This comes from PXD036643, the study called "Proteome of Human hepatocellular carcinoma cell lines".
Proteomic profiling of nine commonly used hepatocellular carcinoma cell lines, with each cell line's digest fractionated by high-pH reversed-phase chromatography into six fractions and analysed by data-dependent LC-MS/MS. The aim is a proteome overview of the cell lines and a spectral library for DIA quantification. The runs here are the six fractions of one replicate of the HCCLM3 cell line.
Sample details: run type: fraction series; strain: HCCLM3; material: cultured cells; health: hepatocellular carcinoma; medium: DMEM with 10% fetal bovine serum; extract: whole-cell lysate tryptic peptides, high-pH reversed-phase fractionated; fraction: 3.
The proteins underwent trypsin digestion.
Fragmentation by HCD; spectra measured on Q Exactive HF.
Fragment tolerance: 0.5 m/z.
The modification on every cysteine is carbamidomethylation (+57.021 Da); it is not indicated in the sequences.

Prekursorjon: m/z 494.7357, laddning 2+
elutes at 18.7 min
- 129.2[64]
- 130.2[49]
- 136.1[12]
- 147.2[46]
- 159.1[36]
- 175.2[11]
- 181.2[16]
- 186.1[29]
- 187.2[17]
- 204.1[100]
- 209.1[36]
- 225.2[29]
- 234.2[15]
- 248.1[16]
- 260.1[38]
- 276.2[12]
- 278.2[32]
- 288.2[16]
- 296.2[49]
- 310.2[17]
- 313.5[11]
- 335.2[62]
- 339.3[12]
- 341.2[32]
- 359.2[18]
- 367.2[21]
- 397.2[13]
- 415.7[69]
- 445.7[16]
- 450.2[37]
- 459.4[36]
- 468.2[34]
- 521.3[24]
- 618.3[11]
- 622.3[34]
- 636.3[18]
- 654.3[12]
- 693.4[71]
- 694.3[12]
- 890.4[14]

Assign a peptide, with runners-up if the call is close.
ASHATWMGK
Confidence: 99%

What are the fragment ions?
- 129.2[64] [y1-18]
- 130.2[49] [unassigned]
- 136.1[12] [unassigned]
- 147.2[46] [y1]
- 159.1[36] [unassigned]
- 175.2[11] [unassigned]
- 181.2[16] [unassigned]
- 186.1[29] [y2-18]
- 187.2[17] [unassigned]
- 204.1[100] [y2]
- 209.1[36] [unassigned]
- 225.2[29] [unassigned]
- 234.2[15] [unassigned]
- 248.1[16] [unassigned]
- 260.1[38] [unassigned]
- 276.2[12] [unassigned]
- 278.2[32] [b3-18]
- 288.2[16] [unassigned]
- 296.2[49] [b3]
- 310.2[17] [unassigned]
- 313.5[11] [unassigned]
- 335.2[62] [y3]
- 339.3[12] [unassigned]
- 341.2[32] [unassigned]
- 359.2[18] [unassigned]
- 367.2[21] [b4]
- 397.2[13] [unassigned]
- 415.7[69] [y7(2+)]
- 445.7[16] [unassigned]
- 450.2[37] [b5-18 or y8-18(2+)]
- 459.4[36] [y8(2+)]
- 468.2[34] [b5]
- 521.3[24] [y4]
- 618.3[11] [unassigned]
- 622.3[34] [y5]
- 636.3[18] [b6-18]
- 654.3[12] [b6]
- 693.4[71] [y6]
- 694.3[12] [y6 13C]
- 890.4[14] [unassigned]

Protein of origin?
Xaa-Pro dipeptidase (PEPD, P12955), residues 102 to 110.